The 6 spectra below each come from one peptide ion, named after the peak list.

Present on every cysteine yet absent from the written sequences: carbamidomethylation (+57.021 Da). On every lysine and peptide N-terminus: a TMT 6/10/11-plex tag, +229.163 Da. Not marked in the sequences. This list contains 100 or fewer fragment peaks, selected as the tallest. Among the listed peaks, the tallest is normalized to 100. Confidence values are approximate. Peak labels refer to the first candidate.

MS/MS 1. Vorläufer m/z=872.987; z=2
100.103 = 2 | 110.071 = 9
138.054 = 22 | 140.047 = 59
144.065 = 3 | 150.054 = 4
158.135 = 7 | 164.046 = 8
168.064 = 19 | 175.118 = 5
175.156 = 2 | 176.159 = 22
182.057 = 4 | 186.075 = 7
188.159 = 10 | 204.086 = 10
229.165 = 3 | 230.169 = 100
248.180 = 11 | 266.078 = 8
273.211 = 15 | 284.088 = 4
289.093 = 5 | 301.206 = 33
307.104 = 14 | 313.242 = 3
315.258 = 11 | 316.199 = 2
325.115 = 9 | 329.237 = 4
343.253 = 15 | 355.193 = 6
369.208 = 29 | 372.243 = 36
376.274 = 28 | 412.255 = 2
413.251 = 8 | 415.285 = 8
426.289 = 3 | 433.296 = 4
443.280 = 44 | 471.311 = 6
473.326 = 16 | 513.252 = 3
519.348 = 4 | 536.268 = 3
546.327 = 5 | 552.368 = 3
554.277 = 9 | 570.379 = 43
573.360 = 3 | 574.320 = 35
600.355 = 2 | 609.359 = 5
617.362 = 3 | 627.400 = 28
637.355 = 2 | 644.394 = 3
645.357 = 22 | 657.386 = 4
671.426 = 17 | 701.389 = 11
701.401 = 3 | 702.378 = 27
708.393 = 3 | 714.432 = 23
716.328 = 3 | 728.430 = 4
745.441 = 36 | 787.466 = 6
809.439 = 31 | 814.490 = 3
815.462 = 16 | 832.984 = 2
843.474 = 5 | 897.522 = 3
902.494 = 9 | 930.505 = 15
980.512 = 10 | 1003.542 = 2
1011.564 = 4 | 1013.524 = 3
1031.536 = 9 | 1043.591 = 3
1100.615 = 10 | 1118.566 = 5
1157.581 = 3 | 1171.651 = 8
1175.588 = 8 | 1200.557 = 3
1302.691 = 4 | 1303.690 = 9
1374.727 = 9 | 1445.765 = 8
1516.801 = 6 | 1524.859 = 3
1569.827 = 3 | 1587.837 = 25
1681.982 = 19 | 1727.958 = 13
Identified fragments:
| m/z | ion |
|---|---|
| 376.274 | y1 +K |
| 473.326 | y2 +P |
| 570.379 | y3 +P |
| 627.400 | y4 +G |
| 714.432 | y5 +S |
| 843.474 | y6 +E |
| 930.505 | y7 +S |
| 1043.591 | y8 +L |
| 1100.615 | y9 +G |
| 1171.651 | y10 +A |
| 1302.691 | y11 +M |
| 301.206 | b1 +A |
| 372.243 | b2 +A |
| 443.280 | b3 +A |
| 574.320 | b4 +M |
| 645.357 | b5 +A |
| 702.378 | b6 +G |
| 815.462 | b7 +L |
| 902.494 | b8 +S |
| 1031.536 | b9 +E |
| 1118.566 | b10 +S |
| 1175.588 | b11 +G |
| 552.368 | y3-H2O |
| 1013.524 | b9-H2O |
| 1157.581 | b11-H2O |
| 273.211 | a1 |
| 415.285 | a3 |
| 546.327 | a4 |
| 617.362 | a5 |
| 787.466 | a7 |
| 1003.542 | a9 |
| 230.169 | cleaved tag |
ID: AAAMAGLSESGPPK
Conf.: 99%
Calculated monoisotopic mass: 1743.9595 Da
Backbone bonds with an ion: 13 of 13

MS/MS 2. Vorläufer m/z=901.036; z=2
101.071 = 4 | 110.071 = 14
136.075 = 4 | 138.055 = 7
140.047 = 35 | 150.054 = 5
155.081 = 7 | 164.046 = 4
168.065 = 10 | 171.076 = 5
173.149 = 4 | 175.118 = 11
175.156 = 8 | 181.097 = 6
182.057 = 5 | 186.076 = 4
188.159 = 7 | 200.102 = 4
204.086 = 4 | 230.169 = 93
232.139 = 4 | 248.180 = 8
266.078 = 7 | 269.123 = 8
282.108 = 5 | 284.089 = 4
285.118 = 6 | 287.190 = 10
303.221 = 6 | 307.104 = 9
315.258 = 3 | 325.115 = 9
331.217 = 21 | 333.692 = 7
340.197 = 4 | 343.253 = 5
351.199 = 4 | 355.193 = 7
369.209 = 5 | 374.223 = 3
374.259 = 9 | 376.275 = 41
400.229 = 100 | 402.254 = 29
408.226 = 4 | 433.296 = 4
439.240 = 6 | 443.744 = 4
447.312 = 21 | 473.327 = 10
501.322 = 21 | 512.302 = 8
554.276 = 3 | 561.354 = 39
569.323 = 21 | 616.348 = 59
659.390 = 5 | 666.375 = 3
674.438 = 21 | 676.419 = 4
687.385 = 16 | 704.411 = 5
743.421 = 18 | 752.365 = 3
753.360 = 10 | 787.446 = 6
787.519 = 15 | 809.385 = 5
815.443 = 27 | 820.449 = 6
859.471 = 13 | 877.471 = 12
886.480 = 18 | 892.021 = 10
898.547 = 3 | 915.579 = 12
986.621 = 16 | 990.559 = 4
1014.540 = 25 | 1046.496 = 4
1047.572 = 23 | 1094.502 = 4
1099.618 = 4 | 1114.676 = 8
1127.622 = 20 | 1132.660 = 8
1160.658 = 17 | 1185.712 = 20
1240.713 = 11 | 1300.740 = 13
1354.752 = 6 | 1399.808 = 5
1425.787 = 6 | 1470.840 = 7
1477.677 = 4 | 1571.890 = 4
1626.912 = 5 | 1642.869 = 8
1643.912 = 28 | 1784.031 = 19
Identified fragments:
| m/z | ion |
|---|---|
| 376.275 | y1 +K |
| 447.312 | y2 +A |
| 561.354 | y3 +N |
| 674.438 | y4 +I |
| 787.519 | y5 +L |
| 915.579 | y6 +Q |
| 986.621 | y7 +A |
| 1114.676 | y8 +Q |
| 1185.712 | y9 +A |
| 1300.740 | y10 +D |
| 1399.808 | y11 +V |
| 1470.840 | y12 +A |
| 331.217 | b1 +T |
| 402.254 | b2 +A |
| 501.322 | b3 +V |
| 616.348 | b4 +D |
| 687.385 | b5 +A |
| 815.443 | b6 +Q |
| 886.480 | b7 +A |
| 1014.540 | b8 +Q |
| 1127.622 | b9 +L |
| 1240.713 | b10 +I |
| 1354.752 | b11 +N |
| 1425.787 | b12 +A |
| 898.547 | y6-NH3 |
| 303.221 | a1 |
| 374.259 | a2 |
| 473.327 | a3 |
| 659.390 | a5 |
| 787.446 | a6 |
| 892.021 | precursor-H2O++ |
| 200.102 | internal AQ |
| 101.071 | Imm-Q |
| 230.169 | cleaved tag |
ID: TAVDAQAQLINAK
Conf.: 99%
Calculated monoisotopic mass: 1800.0511 Da
Backbone bonds with an ion: 12 of 12

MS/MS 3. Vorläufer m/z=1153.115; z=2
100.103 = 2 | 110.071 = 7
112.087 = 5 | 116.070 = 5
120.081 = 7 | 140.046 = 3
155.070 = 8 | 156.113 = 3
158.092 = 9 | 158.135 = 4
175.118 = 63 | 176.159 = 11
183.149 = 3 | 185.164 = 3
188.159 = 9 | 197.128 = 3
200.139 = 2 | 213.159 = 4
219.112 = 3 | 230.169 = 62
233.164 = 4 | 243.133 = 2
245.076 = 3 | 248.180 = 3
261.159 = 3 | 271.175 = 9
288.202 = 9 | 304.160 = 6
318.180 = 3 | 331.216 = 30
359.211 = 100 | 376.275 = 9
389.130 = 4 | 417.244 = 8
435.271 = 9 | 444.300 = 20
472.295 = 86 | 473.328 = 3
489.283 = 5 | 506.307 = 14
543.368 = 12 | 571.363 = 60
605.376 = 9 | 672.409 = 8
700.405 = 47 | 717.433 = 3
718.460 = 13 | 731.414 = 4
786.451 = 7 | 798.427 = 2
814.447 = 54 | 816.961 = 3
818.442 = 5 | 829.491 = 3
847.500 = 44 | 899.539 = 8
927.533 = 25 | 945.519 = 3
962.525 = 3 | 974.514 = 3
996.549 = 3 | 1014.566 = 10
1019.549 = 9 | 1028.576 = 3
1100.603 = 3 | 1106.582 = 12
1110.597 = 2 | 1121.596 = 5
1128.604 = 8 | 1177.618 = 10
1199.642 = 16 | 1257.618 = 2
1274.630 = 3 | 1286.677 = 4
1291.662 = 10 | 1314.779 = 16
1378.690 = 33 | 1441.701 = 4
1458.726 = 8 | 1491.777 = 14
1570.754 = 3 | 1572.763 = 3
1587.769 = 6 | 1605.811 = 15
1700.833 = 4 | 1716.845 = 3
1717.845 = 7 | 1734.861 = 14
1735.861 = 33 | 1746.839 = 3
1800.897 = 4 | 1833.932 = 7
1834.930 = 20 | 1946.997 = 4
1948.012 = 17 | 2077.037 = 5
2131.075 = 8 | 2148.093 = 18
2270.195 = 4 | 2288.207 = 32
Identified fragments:
| m/z | ion |
|---|---|
| 175.118 | y1 +R |
| 288.202 | y2 +L |
| 435.271 | y3 +F |
| 506.307 | y4 +A |
| 605.376 | y5 +V |
| 718.460 | y6 +I |
| 847.500 | y7 +E |
| 962.525 | y8 +D |
| 1019.549 | y9 +G |
| 1106.582 | y10 +S |
| 1177.618 | y11 +A |
| 1291.662 | y12 +N |
| 1378.690 | y13 +S |
| 1491.777 | y14 +I |
| 1605.811 | y15 +N |
| 1734.861 | y16 +E |
| 1833.932 | y17 +V |
| 1946.997 | y18 +L |
| 359.211 | b1 +E |
| 472.295 | b2 +L |
| 571.363 | b3 +V |
| 700.405 | b4 +E |
| 814.447 | b5 +N |
| 927.533 | b6 +I |
| 1014.566 | b7 +S |
| 1128.604 | b8 +N |
| 1199.642 | b9 +A |
| 1286.677 | b10 +S |
| 1458.726 | b12 +GD |
| 1587.769 | b13 +E |
| 158.092 | y1-NH3 |
| 271.175 | y2-NH3 |
| 489.283 | y4-NH3 |
| 829.491 | y7-H2O |
| 1274.630 | y12-NH3 |
| 1716.845 | y16-H2O |
| 1717.845 | y16-NH3 |
| 996.549 | b7-H2O |
| 1110.597 | b8-H2O |
| 1441.701 | b12-NH3 |
| 331.216 | a1 |
| 444.300 | a2 |
| 543.368 | a3 |
| 672.409 | a4 |
| 786.451 | a5 |
| 899.539 | a6 |
| 185.164 | internal LV-CO |
| 213.159 | internal LV |
| 219.112 | internal AF |
| 233.164 | internal FL-CO |
| 243.133 | internal EI |
| 245.076 | internal DE |
| 261.159 | internal FL |
| 318.180 | internal VAF |
| 389.130 | internal SGDE |
| 112.087 | Imm-R-NH3 |
| 120.081 | Imm-F |
| 230.169 | cleaved tag |
ID: ELVENISNASGDEIVAFLR
Conf.: 99%
Calculated monoisotopic mass: 2304.2164 Da
Backbone bonds with an ion: 18 of 18

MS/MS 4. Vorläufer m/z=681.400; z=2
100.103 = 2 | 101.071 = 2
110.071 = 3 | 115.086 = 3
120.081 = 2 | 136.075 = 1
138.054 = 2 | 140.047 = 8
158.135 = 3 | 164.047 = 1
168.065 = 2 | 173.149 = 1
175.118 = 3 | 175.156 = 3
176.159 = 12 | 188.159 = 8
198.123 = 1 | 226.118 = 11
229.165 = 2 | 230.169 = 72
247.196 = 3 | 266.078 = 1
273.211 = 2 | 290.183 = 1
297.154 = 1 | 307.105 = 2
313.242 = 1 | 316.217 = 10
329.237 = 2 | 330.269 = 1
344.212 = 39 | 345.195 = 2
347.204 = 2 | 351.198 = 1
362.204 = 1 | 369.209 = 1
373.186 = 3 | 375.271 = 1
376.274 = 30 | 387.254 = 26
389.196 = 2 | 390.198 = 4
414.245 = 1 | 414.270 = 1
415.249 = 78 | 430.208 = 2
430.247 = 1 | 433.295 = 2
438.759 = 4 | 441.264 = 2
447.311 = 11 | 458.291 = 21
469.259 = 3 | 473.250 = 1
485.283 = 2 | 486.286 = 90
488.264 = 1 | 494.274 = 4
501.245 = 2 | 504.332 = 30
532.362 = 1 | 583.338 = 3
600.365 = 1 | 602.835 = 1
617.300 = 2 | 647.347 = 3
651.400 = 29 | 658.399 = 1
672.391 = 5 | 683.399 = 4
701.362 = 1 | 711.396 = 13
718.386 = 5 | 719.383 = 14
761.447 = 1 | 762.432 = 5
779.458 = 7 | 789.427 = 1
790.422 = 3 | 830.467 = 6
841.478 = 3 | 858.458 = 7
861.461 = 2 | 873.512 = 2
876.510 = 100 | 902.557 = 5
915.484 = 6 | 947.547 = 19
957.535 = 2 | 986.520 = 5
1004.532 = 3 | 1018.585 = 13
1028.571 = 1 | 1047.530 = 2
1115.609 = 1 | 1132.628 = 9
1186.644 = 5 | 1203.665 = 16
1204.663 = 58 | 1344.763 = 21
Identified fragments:
| m/z | ion |
|---|---|
| 376.274 | y1 +K |
| 447.311 | y2 +A |
| 504.332 | y3 +G |
| 651.400 | y4 +F |
| 779.458 | y5 +Q |
| 876.510 | y6 +P |
| 438.759 | y6++ |
| 947.547 | y7 +A |
| 1018.585 | y8 +A |
| 344.212 | b1 +N |
| 415.249 | b2 +A |
| 486.286 | b3 +A |
| 583.338 | b4 +P |
| 711.396 | b5 +Q |
| 858.458 | b6 +F |
| 915.484 | b7 +G |
| 986.520 | b8 +A |
| 762.432 | y5-NH3 |
| 430.247 | y6-NH3++ |
| 469.259 | b3-NH3 |
| 316.217 | a1 |
| 387.254 | a2 |
| 458.291 | a3 |
| 683.399 | a5 |
| 830.467 | a6 |
| 672.391 | precursor-H2O++ |
| 198.123 | internal PQ-CO |
| 226.118 | internal PQ |
| 297.154 | internal APQ |
| 373.186 | internal PQF |
| 430.208 | internal PQFG |
| 501.245 | internal PQFGA |
| 101.071 | Imm-Q |
| 120.081 | Imm-F |
| 230.169 | cleaved tag |
ID: NAAPQFGAK
Conf.: 99%
Calculated monoisotopic mass: 1360.7869 Da
Backbone bonds with an ion: 8 of 8

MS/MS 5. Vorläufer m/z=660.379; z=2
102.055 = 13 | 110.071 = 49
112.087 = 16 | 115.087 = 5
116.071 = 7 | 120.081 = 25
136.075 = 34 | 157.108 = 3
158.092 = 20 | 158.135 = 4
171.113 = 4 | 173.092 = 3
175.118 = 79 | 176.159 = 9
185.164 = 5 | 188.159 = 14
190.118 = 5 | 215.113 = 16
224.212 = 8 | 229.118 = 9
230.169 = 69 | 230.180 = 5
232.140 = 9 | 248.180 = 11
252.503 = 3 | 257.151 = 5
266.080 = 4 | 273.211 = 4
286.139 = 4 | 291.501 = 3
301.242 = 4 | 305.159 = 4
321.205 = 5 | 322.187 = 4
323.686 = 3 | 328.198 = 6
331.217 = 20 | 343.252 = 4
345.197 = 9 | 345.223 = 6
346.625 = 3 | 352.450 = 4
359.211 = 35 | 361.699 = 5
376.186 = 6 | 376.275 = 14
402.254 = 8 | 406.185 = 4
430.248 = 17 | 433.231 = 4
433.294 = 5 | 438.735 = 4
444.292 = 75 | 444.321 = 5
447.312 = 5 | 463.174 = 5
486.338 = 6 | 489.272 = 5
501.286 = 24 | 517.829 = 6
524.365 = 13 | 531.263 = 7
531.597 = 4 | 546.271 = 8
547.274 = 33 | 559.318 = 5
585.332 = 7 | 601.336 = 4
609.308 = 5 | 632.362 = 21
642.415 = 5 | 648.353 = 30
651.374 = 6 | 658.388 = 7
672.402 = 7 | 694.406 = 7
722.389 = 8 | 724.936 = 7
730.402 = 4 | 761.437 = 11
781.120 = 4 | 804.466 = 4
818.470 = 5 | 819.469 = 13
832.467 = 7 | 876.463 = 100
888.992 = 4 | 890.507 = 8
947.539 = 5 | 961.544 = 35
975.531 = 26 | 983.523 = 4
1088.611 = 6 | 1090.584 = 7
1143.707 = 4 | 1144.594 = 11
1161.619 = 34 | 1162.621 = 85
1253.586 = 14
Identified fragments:
| m/z | ion |
|---|---|
| 175.118 | y1 +R |
| 232.140 | y2 +G |
| 345.223 | y3 +I |
| 444.292 | y4 +V |
| 559.318 | y5 +D |
| 672.402 | y6 +L |
| 819.469 | y7 +F |
| 890.507 | y8 +A |
| 961.544 | y9 +A |
| 359.211 | b1 +E |
| 430.248 | b2 +A |
| 501.286 | b3 +A |
| 648.353 | b4 +F |
| 761.437 | b5 +L |
| 876.463 | b6 +D |
| 975.531 | b7 +V |
| 1088.611 | b8 +I |
| 157.108 | y1-H2O |
| 158.092 | y1-NH3 |
| 215.113 | y2-NH3 |
| 328.198 | y3-NH3 |
| 331.217 | a1 |
| 402.254 | a2 |
| 947.539 | a7 |
| 651.374 | precursor-H2O++ |
| 171.113 | internal IG |
| 229.118 | internal LD |
| 376.186 | internal FLD |
| 102.055 | Imm-E |
| 112.087 | Imm-R-NH3 |
| 120.081 | Imm-F |
| 230.169 | cleaved tag |
ID: EAAFLDVIGR
Conf.: 99%
Calculated monoisotopic mass: 1318.7448 Da
Backbone bonds with an ion: 9 of 9

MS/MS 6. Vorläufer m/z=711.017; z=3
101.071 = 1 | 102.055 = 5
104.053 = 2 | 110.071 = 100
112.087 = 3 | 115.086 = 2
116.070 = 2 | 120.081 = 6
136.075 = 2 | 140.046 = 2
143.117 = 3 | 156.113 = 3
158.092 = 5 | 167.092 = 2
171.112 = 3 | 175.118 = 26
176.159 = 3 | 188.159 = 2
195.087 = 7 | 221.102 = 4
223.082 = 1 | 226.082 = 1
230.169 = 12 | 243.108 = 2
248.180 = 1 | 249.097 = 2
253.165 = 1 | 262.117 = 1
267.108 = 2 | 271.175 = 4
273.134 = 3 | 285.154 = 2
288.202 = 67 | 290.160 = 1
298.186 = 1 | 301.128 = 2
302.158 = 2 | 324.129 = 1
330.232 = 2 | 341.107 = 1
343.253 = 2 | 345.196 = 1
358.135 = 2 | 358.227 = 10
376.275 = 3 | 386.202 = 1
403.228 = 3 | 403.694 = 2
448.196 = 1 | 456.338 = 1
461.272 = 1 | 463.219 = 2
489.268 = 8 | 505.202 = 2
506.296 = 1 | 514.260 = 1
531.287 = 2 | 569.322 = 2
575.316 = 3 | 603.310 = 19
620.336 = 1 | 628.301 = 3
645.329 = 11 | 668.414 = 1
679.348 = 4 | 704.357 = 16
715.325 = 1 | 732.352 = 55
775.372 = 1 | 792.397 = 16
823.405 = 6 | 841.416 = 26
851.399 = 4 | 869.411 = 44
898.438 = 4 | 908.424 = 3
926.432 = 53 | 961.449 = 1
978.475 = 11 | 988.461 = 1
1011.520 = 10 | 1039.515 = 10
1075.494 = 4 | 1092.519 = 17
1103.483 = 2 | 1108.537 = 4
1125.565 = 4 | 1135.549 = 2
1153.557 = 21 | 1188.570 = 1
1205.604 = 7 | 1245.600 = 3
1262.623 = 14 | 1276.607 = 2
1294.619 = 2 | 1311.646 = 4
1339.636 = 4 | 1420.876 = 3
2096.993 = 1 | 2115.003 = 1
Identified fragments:
| m/z | ion |
|---|---|
| 175.118 | y1 +R |
| 288.202 | y2 +L |
| 403.228 | y3 +D |
| 531.287 | y4 +Q |
| 645.329 | y5 +N |
| 792.397 | y6 +F |
| 978.475 | y7 +W |
| 1092.519 | y8 +N |
| 1205.604 | y9 +L |
| 1262.623 | y10 +G |
| 358.227 | b1 +Q |
| 489.268 | b2 +M |
| 603.310 | b3 +N |
| 732.352 | b4 +E |
| 869.411 | b5 +H |
| 926.432 | b6 +G |
| 1039.515 | b7 +L |
| 1153.557 | b8 +N |
| 1339.636 | b9 +W |
| 158.092 | y1-NH3 |
| 271.175 | y2-NH3 |
| 386.202 | y3-NH3 |
| 514.260 | y4-NH3 |
| 628.301 | y5-NH3 |
| 775.372 | y6-NH3 |
| 961.449 | y7-NH3 |
| 1075.494 | y8-NH3 |
| 1188.570 | y9-NH3 |
| 1245.600 | y10-NH3 |
| 715.325 | b4-NH3 |
| 851.399 | b5-H2O |
| 908.424 | b6-H2O |
| 1135.549 | b8-H2O |
| 330.232 | a1 |
| 461.272 | a2 |
| 575.316 | a3 |
| 704.357 | a4 |
| 841.416 | a5 |
| 898.438 | a6 |
| 1011.520 | a7 |
| 1125.565 | a8 |
| 1311.646 | a9 |
| 143.117 | internal GL-CO |
| 167.092 | internal HG-CO |
| 171.112 | internal GL |
| 195.087 | internal HG |
| 243.108 | internal NQ |
| 249.097 | internal EH-H2O |
| 262.117 | internal FN |
| 267.108 | internal EH |
| 273.134 | internal NW-CO |
| 285.154 | internal GLN |
| 301.128 | internal NW |
| 324.129 | internal EHG |
| 358.135 | internal NQD |
| 448.196 | internal NWF |
| 505.202 | internal FNQD |
| 101.071 | Imm-Q |
| 102.055 | Imm-E |
| 104.053 | Imm-M |
| 110.071 | Imm-H |
| 112.087 | Imm-R-NH3 |
| 120.081 | Imm-F |
| 230.169 | cleaved tag |
ID: QMNEHGLNWFNQDLR
Conf.: 99%
Calculated monoisotopic mass: 2130.0268 Da
Backbone bonds with an ion: 14 of 14

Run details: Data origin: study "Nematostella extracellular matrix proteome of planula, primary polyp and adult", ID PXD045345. Species: Nematostella vectensis. Cleavage enzyme: trypsin. Recorded on Q Exactive.